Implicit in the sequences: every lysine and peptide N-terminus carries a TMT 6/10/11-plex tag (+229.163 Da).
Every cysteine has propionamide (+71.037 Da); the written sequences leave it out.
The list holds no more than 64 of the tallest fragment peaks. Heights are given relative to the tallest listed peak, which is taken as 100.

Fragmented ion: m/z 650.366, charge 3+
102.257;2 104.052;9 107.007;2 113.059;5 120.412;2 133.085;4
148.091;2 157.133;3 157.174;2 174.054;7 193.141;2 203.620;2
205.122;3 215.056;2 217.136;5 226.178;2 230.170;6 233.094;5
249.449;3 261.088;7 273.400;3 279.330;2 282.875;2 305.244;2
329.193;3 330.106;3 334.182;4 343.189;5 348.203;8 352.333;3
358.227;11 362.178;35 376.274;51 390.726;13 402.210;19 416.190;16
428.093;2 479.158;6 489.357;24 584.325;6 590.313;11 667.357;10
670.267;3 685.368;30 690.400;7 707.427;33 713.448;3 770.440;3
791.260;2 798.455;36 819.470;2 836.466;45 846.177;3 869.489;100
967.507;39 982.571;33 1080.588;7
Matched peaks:
  104.052 immonium M
  230.170 tag ion
  233.094 int. ME-CO
  261.088 int. ME
  358.227 b(1)
  376.274 y(1)
  479.158 int. MEW[Dioxidation]
  489.357 y(2)
  584.325 b(3)
  667.357 b(4)-H2O
  685.368 b(4)
  690.400 y(3)-NH3
  707.427 y(3)
  798.455 b(5)
  836.466 y(4)
  869.489 b(6)
  967.507 y(5)
  982.571 b(7)
  1080.588 y(6)
Interpretation: QPETLAIMEW[Dioxidation]LK
Chance of being right: 0.90
Calculated monoisotopic mass: 1948.0745 Da; Matched intensity: 70%; Protein: Carboxypeptidase M (Cpm, Q80V42); Position in protein: 168-179; Neutral mass: 1948.076 Da

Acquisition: Sample: Mus musculus. The sample: material: brain myelin; mixed conditions: wild type and FA2H knockout at 6, 13 and 17 months. Digestion enzyme: trypsin. Data were collected on LTQ Orbitrap Velos. Where isotope peaks gave a fragment's charge, it was converted to its singly charged m/z.